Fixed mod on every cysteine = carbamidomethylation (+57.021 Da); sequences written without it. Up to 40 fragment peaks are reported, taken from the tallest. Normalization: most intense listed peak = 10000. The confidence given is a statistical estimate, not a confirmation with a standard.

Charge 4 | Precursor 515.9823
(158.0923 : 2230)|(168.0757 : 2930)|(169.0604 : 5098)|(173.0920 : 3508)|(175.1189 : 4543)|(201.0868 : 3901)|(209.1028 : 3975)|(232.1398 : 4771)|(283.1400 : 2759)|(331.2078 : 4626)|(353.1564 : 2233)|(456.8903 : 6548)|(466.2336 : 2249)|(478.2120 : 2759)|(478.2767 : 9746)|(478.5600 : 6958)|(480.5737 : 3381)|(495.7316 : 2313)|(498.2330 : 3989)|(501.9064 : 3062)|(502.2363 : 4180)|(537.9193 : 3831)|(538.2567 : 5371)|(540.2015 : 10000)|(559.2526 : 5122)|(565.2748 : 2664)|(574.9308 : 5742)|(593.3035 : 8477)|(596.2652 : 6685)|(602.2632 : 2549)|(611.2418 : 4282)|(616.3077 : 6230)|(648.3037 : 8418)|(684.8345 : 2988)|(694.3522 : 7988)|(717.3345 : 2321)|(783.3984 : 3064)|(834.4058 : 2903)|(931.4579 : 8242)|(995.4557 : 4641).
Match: QGAEGDAHGDKPGM(+15.99)TDFVGR - secure
Elemental formula: C84H129N27O32S
Backbone bonds with an ion: 11 of 19
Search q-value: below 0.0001
Source protein: Acyl-CoA-binding protein (Rmet_1394, Q1LNJ9)
Position in protein: 36-55
Species: Cupriavidus metallidurans
Neutral mass: 2059.900 Da
Stretches of unproven order: Q1-A3, G5-D6, A7-H8, G9-K11, P12-M14
Annotation:
- 158.09: a2
- 168.08: b2-H2O
- 169.06: b2-NH3
- 173.09: internal AE-CO
- 175.12: y1
- 201.09: internal AE
- 209.10: internal AH
- 232.14: y2
- 331.21: y3
- 466.23: y9-CH4SO 2+
- 478.28: y4
- 498.23: y9 2+
- 501.91: y14 3+
- 502.24: y14 3+ isotope
- 540.20: b6-H2O
- 559.25: y16 3+
- 593.30: y5
- 602.26: y17 3+
- 611.24: b7-H2O
- 616.31: y12-CH4SO 2+
- 648.30: y12 2+
- 694.35: y6
- 834.41: y8-CH4SO
- 931.46: y9-CH4SO
- 995.46: y9

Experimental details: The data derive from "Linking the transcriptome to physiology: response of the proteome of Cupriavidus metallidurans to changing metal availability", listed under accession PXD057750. The analysed material came from Cupriavidus metallidurans CH34. Sample details: medium: Tris-buffered mineral salt medium with sodium gluconate. Digested with trypsin. Note that the data were acquired on Orbitrap Exploris 480 with HCD fragmentation.